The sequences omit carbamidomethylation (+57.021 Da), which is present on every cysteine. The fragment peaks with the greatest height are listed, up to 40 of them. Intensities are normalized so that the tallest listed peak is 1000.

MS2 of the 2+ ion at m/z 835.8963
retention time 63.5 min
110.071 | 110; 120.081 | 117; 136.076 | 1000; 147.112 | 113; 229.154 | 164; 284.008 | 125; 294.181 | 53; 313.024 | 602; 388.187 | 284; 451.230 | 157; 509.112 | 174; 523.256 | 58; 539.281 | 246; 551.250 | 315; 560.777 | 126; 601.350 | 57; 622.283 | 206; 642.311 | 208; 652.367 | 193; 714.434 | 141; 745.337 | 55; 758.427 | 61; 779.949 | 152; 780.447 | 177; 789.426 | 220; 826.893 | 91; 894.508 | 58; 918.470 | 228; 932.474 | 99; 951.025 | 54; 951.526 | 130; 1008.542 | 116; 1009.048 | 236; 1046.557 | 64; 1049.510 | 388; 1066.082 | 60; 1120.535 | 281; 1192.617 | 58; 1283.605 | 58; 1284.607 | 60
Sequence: [Gln->pyro-Glu]-QLYYAMEHLGTSFK (near certain)
Chemical formula: C78H111N17O22S
Theoretical neutral mass: 1669.7810 Da
Mass error: -1.8 ppm
Source protein: Prolyl 3-hydroxylase 3 (P3H3, Q8IVL6)
Protein positions: 389-402
Species: Homo sapiens
Neutral mass: 1669.778 Da
Peak annotations:
110.071 → immonium H
120.081 → immonium F
136.076 → immonium Y
147.112 → y1
294.181 → y2
388.187 → b3
451.230 → y8-NH3++
523.256 → a4
539.281 → y5
551.250 → b4
560.777 → y10++
622.283 → b5
642.311 → y11++
652.367 → y6
789.426 → y7
826.893 → parent-H2O++
918.470 → y8
1049.510 → y9
1120.535 → y10
1283.605 → y11
1284.607 → y11 M+1

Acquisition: Sampled organism(s): Homo sapiens. The enzyme used for digestion was trypsin. Fragmented by HCD.